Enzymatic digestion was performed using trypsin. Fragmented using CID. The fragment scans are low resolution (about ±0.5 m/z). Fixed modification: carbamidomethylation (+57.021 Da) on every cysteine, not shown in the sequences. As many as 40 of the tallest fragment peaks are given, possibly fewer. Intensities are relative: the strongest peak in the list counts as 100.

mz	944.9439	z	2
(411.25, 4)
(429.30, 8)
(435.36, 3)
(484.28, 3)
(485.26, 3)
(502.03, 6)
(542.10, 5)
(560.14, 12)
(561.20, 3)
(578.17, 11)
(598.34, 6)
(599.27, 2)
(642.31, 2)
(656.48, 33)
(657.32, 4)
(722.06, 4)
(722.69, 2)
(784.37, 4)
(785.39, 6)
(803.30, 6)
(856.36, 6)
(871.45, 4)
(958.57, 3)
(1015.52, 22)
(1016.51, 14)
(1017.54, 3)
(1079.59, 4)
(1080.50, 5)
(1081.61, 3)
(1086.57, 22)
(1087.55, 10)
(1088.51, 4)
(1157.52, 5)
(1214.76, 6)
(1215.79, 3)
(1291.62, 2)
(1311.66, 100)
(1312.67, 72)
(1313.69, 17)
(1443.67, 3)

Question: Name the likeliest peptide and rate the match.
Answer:
- ITDTM[Oxidation]PGAAGSSWYFLR - 99%

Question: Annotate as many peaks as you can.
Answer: 435.36 = y3 | 560.14 = b5-18 | 578.17 = b5 | 598.34 = y4 | 599.27 = y4 iso1 | 656.48 = y12(2+) | 784.37 = y5 | 785.39 = b8-18 | 803.30 = b8 | 856.36 = b9-18 | 871.45 = y6 | 958.57 = y7 | 1015.52 = y8 | 1016.51 = y8 iso1 | 1086.57 = y9 | 1087.55 = y9 iso1 | 1157.52 = y10 | 1291.62 = b13 | 1311.66 = y12 | 1312.67 = y12 iso1